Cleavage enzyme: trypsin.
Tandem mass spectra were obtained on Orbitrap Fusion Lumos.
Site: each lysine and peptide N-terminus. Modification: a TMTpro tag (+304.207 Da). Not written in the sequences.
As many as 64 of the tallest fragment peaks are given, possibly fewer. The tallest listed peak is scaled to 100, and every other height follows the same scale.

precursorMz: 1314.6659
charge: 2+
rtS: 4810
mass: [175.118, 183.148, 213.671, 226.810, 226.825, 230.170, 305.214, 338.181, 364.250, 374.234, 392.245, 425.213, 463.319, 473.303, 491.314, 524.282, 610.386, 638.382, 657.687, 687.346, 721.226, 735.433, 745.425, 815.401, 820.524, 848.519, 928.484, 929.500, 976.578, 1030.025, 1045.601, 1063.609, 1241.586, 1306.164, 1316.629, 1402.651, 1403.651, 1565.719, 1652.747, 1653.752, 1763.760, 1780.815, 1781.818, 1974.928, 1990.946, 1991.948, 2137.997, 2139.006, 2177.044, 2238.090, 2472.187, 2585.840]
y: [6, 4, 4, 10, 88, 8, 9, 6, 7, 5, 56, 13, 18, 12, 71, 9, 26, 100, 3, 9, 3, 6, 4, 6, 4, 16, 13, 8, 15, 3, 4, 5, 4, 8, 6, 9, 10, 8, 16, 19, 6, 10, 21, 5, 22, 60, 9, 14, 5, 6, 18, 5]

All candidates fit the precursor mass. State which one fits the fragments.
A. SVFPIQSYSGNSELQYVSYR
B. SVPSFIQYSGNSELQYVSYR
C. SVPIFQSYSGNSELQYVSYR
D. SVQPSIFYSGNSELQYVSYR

A - SVFPIQSYSGNSELQYVSYR. Counting the matched b and y ions gives 20 for A, 13 for B, 17 for C and 13 for D.

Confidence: 99%
Peak identities: 175.118 y1 | 305.214 cleaved tag | 338.181 y2 | 364.250 a1 | 392.245 b1 | 425.213 y3 | 463.319 a2 | 473.303 b2-18 | 491.314 b2 | 524.282 y4 | 610.386 a3 | 638.382 b3 | 687.346 y5 | 735.433 b4 | 815.401 y6 | 820.524 a5 | 848.519 b5 | 928.484 y7 | 976.578 b6 | 1045.601 b7-18 | 1063.609 b7 | 1241.586 y10-17 | 1402.651 y12 | 1403.651 y12 isotope | 1565.719 y13 | 1652.747 y14 | 1653.752 y14 isotope | 1780.815 y15 | 1990.946 y17 | 2137.997 y18 | 2139.006 y18 isotope